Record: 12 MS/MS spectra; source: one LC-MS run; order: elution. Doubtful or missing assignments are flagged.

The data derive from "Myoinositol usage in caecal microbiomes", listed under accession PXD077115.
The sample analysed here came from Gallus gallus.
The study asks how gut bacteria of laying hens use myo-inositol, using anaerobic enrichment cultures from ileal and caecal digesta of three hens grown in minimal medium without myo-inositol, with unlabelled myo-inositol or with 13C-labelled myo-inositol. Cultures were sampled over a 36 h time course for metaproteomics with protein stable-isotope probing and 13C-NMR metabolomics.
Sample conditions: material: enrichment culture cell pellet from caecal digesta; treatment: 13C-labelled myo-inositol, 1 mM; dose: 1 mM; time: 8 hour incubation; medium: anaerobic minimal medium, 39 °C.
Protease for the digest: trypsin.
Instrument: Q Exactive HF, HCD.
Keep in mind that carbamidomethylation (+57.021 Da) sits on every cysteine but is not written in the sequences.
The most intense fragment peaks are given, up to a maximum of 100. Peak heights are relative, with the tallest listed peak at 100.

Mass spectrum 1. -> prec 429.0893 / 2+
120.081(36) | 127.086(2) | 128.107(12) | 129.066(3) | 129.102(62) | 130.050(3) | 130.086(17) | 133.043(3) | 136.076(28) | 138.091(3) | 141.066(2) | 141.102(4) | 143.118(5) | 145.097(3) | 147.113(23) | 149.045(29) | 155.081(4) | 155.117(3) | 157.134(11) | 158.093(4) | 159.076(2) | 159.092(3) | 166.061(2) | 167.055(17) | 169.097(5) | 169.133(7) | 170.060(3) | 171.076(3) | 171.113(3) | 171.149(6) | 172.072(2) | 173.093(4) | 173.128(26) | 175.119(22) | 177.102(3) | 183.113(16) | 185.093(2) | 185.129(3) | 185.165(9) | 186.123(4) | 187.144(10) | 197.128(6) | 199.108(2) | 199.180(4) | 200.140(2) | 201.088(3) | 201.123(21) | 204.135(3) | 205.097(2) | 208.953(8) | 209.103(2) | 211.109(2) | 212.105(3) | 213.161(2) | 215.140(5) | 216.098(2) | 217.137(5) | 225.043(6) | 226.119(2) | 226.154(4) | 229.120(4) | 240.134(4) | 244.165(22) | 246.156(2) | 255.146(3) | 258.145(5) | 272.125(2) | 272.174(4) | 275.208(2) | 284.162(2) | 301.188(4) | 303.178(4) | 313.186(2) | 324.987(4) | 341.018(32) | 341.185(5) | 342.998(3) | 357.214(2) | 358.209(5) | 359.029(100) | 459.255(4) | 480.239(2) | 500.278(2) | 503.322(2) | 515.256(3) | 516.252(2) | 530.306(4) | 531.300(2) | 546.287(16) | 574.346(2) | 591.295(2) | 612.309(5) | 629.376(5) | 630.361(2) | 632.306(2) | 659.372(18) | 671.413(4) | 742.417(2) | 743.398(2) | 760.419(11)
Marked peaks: -
Leading candidate: unidentified

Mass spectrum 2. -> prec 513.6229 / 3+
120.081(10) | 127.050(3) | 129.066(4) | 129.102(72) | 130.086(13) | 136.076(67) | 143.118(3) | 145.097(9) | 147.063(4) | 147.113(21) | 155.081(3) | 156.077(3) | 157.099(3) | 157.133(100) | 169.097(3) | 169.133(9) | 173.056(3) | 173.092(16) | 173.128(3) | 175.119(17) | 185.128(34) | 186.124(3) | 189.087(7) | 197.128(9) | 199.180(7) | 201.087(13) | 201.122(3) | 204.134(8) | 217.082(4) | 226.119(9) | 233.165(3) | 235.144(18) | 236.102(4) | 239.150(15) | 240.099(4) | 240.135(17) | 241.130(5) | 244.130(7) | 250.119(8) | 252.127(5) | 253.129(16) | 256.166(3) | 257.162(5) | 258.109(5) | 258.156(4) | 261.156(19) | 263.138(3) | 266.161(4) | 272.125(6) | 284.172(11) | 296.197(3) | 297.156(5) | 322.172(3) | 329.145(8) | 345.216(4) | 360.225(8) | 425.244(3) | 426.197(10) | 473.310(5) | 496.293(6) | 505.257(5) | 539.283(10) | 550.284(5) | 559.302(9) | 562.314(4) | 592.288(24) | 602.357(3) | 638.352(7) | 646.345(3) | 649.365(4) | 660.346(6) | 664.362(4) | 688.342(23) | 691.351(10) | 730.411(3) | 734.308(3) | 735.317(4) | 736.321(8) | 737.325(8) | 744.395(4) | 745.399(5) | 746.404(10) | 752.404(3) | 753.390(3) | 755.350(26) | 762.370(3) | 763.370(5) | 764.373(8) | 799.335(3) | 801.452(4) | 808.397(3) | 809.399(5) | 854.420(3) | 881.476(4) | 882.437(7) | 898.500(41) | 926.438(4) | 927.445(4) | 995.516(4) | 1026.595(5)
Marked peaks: -
Leading candidate: not identified
Seems to contain ions of: GDVYSCAVR (2+, m/z 513.74): b2 173.06, y1 175.12, b3 272.13, y4 505.26, y5 592.29, y6 755.35, y7 854.42

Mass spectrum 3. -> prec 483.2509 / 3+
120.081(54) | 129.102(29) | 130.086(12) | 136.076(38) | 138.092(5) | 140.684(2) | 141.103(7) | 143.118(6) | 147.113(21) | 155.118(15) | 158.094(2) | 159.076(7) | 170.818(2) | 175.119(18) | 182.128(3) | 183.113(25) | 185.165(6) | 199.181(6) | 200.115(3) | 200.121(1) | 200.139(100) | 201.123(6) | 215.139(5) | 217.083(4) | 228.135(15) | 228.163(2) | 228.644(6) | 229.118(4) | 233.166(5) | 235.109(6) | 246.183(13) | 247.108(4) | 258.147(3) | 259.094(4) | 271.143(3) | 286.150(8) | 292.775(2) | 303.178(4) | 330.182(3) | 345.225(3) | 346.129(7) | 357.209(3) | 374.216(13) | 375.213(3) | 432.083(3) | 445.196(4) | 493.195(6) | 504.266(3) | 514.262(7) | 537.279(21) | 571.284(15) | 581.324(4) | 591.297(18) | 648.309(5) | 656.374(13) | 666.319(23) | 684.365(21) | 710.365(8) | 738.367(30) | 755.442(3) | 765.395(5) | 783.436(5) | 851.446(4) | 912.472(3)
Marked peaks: -
Leading candidate: none found

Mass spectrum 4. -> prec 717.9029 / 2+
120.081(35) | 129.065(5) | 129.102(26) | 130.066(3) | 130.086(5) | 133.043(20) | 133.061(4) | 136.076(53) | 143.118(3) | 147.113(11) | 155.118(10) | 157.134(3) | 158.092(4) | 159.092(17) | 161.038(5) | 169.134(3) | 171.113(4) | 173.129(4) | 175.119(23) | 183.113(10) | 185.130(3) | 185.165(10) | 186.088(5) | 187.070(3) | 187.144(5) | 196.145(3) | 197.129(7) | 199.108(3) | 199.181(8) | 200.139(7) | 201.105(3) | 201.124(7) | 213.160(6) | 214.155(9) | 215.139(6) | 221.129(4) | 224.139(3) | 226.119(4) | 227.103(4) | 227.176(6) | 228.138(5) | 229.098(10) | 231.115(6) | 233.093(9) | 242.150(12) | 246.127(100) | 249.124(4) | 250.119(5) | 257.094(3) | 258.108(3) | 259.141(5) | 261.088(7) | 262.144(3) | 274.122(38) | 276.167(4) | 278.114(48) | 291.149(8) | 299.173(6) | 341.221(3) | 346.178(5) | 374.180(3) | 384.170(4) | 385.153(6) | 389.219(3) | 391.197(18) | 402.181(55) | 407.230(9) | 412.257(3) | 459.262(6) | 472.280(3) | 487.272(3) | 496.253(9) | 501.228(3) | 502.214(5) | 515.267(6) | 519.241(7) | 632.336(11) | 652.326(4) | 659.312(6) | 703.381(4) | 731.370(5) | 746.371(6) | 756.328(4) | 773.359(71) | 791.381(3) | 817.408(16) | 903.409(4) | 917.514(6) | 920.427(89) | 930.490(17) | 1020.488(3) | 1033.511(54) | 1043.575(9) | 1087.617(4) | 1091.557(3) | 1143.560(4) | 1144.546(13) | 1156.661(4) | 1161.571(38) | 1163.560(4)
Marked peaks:
147.11 y1
407.23 y3
632.34 y5
703.38 y6
917.51 y8
459.26 y8^2
1087.62 y10
249.12 b2
129.10 y1-18
130.09 y1-17
389.22 y3-18
231.12 b2-18
221.13 a2
120.08 immonium F
136.08 immonium Y
Leading candidate: FTVGITLAPQPYK
Certainty: tentative
Probably mixed in: YNILLANIQEDK (2+, m/z 717.38): b2 278.11, b3 391.20, y4 519.24, y6 746.37, y7 817.41, y8 930.49, y9 1043.58, y10 1156.66

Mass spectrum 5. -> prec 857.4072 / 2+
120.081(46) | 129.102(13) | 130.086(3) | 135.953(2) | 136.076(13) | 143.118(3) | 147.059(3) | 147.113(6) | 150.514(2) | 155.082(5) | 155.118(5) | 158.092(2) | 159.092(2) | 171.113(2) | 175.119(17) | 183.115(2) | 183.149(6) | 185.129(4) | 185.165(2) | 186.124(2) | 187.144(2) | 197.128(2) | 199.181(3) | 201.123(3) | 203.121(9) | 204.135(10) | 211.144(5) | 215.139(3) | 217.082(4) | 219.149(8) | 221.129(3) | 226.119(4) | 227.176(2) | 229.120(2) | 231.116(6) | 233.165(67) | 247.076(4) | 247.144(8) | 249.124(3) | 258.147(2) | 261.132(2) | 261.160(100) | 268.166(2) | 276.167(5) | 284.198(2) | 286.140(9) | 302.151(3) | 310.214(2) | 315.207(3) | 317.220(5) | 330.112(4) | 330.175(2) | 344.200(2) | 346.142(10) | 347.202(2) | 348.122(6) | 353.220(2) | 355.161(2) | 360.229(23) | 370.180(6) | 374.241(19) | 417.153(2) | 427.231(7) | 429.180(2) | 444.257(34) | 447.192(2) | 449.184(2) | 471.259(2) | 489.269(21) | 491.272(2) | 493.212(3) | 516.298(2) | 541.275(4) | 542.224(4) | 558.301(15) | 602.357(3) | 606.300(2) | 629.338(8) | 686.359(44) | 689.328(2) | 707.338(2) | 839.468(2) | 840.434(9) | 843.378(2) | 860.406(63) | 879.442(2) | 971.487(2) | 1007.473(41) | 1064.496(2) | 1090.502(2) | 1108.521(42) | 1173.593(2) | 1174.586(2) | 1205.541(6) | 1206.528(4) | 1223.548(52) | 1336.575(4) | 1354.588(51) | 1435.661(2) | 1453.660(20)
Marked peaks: -
Leading candidate: no reliable match

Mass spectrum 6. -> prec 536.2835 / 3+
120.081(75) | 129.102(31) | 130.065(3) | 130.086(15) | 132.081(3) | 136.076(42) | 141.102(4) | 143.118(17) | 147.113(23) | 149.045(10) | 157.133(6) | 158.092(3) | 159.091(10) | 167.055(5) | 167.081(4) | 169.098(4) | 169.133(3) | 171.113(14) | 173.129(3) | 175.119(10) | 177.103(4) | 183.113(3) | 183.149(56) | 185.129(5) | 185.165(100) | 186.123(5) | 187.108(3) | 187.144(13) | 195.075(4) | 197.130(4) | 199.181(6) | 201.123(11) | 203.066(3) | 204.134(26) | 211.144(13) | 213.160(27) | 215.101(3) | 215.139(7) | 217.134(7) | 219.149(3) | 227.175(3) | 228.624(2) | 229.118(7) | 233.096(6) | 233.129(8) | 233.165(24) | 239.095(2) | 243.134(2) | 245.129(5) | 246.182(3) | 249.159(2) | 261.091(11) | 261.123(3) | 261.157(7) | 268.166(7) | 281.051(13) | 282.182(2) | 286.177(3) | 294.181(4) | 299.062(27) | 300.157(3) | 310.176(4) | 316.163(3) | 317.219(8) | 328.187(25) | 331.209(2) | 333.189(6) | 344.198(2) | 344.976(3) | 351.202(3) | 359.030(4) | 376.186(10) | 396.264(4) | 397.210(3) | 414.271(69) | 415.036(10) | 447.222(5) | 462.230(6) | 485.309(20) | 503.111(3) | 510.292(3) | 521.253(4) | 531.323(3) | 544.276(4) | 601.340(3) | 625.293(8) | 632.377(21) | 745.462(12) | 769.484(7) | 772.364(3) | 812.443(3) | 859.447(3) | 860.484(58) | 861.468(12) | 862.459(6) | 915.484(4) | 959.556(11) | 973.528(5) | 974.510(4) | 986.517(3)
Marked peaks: -
Leading candidate: none found

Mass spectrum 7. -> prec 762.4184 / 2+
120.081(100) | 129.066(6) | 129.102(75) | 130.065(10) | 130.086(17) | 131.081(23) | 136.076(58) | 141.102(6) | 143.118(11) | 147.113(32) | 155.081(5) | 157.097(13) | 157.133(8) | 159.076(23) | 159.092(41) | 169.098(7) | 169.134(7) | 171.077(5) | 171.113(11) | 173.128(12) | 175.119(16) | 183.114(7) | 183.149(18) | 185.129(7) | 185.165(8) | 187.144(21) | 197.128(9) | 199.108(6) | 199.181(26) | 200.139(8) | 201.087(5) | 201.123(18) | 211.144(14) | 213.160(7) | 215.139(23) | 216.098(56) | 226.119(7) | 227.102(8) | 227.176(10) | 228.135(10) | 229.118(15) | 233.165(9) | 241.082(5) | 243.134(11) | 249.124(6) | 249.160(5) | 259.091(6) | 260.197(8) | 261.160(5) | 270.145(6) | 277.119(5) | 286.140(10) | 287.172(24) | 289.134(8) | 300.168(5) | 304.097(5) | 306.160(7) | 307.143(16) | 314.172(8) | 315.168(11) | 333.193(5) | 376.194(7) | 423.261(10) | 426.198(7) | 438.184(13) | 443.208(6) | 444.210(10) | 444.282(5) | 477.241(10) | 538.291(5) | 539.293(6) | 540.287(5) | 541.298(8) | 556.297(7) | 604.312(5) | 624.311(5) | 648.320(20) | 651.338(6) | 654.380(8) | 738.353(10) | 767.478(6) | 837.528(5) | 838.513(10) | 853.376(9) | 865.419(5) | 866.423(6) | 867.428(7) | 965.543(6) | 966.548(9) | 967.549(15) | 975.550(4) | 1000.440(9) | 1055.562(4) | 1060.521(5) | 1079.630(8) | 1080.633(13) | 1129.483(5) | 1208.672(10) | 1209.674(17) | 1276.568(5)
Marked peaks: -
Leading candidate: no confident match

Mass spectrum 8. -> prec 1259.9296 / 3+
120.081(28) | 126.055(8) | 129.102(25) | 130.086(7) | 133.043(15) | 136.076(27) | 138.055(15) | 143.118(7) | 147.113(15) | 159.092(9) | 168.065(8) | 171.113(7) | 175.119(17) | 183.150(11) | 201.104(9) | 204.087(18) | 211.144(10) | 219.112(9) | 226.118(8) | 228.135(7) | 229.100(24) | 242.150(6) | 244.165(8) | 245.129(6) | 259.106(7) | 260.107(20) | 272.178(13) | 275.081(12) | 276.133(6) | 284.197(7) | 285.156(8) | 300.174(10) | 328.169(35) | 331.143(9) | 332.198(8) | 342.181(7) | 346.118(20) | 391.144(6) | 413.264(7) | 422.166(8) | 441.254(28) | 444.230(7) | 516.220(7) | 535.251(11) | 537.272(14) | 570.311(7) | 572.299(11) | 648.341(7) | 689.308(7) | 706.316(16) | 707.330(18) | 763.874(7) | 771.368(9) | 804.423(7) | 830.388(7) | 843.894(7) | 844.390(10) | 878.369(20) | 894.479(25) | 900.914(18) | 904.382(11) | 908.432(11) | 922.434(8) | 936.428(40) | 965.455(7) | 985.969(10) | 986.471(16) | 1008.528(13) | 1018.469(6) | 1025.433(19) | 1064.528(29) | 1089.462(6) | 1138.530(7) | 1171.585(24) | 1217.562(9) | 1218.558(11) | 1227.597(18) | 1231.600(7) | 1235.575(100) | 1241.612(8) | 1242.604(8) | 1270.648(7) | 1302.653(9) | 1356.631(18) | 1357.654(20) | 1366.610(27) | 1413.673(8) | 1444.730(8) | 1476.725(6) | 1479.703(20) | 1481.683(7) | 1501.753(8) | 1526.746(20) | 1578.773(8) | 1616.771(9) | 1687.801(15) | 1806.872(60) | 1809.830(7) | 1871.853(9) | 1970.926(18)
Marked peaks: -
Leading candidate: unknown

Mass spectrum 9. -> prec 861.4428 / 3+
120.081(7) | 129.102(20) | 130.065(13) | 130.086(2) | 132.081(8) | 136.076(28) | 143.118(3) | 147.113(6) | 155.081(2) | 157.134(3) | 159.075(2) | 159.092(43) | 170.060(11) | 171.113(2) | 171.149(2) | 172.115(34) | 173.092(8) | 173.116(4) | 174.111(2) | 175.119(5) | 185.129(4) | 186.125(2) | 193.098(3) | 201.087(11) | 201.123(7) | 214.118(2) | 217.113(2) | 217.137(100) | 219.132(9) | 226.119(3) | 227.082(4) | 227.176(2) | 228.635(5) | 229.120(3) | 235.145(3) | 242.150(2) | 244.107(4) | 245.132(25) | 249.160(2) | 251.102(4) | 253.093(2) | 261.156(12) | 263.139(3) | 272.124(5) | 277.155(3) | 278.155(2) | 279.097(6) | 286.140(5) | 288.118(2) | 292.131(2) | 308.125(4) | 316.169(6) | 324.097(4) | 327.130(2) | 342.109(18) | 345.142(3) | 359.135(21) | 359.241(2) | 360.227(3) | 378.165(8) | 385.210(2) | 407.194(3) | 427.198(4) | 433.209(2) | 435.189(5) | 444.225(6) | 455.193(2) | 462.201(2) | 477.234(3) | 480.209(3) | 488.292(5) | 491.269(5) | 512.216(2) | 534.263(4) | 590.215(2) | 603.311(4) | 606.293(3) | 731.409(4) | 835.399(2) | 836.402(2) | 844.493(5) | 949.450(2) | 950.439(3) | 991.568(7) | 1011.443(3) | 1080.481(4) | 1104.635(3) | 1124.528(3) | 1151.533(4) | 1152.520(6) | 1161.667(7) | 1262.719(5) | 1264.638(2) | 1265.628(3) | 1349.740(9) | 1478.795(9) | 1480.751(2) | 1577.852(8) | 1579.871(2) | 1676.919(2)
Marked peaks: -
Leading candidate: unidentified

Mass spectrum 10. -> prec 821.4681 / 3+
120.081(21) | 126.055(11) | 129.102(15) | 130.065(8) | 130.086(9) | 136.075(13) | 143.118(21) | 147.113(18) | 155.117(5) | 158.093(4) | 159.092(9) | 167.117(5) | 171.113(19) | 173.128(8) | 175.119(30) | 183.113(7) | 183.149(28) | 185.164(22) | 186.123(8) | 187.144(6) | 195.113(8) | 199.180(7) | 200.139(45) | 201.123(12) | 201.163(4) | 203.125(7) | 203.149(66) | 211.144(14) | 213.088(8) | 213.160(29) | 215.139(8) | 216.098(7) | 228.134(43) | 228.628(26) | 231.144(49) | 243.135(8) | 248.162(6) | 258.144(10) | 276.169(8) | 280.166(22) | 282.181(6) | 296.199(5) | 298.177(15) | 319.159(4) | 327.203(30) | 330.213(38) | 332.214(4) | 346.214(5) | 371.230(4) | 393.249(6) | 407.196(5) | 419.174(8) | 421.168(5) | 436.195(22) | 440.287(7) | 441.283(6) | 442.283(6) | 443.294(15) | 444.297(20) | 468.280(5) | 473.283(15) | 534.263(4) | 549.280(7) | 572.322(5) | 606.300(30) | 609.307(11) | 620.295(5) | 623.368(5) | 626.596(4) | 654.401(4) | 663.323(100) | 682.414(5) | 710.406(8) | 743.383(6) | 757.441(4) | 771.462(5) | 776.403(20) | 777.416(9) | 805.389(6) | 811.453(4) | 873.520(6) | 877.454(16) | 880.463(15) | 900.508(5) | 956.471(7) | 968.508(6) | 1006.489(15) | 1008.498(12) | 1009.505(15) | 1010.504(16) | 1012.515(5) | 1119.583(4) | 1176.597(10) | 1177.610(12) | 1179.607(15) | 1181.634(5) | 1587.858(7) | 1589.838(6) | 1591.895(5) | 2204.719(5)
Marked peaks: -
Leading candidate: no peptide assigned

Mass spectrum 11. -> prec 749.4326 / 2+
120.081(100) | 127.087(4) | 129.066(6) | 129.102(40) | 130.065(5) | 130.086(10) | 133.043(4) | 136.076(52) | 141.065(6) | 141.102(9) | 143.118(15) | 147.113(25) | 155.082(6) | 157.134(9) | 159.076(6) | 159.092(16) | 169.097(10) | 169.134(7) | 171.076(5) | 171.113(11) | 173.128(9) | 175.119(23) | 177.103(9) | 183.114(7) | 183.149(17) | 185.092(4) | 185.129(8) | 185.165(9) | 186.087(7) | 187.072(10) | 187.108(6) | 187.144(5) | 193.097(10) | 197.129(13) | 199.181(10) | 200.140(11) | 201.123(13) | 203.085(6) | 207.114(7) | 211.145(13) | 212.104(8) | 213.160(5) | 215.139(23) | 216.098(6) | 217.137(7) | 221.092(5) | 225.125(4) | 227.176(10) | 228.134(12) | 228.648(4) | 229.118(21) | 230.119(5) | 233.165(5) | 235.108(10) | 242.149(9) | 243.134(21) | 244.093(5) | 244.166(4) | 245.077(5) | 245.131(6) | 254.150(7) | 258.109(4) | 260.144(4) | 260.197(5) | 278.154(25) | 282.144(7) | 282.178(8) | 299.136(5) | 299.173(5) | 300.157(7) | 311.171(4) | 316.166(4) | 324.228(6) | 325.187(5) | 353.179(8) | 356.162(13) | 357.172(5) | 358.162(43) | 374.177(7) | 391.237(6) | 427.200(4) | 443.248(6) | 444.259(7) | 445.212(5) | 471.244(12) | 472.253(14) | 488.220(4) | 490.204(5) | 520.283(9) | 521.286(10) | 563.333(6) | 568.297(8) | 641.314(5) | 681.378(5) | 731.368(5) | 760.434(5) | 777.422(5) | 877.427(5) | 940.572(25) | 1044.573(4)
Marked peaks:
147.11 y1
260.20 y2
940.57 y8
243.13 b2
374.18 b3
445.21 b4
129.10 y1-18
130.09 y1-17
225.13 b2-18
356.16 b3-18
427.20 b4-18
215.14 a2
Leading candidate: ELMALPILEDLLK
Certainty: fair

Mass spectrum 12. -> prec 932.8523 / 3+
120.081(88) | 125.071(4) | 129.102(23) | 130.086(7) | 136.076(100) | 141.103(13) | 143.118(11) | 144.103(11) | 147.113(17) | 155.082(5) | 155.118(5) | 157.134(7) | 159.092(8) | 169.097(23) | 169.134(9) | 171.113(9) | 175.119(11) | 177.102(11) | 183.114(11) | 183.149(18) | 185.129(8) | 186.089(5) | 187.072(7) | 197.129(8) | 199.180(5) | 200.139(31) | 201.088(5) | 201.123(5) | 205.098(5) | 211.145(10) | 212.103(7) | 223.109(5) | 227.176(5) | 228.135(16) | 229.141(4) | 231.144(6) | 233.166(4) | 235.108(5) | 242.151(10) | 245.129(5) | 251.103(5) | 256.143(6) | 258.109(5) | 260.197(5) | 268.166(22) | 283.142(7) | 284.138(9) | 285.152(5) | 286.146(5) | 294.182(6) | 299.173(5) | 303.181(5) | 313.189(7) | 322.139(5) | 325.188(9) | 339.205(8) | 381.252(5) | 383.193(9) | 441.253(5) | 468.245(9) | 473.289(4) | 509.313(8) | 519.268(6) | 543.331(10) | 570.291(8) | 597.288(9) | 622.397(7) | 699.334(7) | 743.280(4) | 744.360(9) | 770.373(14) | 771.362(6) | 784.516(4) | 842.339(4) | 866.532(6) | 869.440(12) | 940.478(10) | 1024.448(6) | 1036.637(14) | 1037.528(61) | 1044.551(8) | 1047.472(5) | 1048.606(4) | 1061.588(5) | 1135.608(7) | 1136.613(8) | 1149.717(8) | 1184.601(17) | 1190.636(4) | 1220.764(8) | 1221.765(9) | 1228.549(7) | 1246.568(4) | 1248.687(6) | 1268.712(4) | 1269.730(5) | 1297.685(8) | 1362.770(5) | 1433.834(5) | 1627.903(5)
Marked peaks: -
Leading candidate: no confident match